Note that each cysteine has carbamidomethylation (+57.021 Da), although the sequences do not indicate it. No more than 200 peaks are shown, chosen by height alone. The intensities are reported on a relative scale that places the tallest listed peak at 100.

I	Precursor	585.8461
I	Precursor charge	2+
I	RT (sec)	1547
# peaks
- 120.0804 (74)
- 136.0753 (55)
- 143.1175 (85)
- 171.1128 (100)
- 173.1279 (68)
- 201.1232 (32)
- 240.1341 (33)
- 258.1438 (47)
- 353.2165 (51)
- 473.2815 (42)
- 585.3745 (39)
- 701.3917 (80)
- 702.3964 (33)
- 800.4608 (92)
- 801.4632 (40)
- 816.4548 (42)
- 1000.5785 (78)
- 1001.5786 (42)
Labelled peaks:
171.1128  b2
800.4608  y7
143.1175  a2
701.3917  y6
1000.5785  y9
173.1279  int. SL-CO
353.2165  b4-H2O
258.1438  b3
473.2815  y4
1001.5786  y9 isotope
801.4632  y7 isotope
240.1341  b3-H2O
702.3964  y6 isotope
201.1232  int. SL
Peptide: AVSLVLDQGLR
How sure: low
Next best: AVSIVLDQGLR (low)

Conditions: Sample details: material: biological traces on historical clothing; extract: SDS-PAGE single band, trypsin digest. Peptides were produced with trypsin as the protease. Measured on Orbitrap Astral.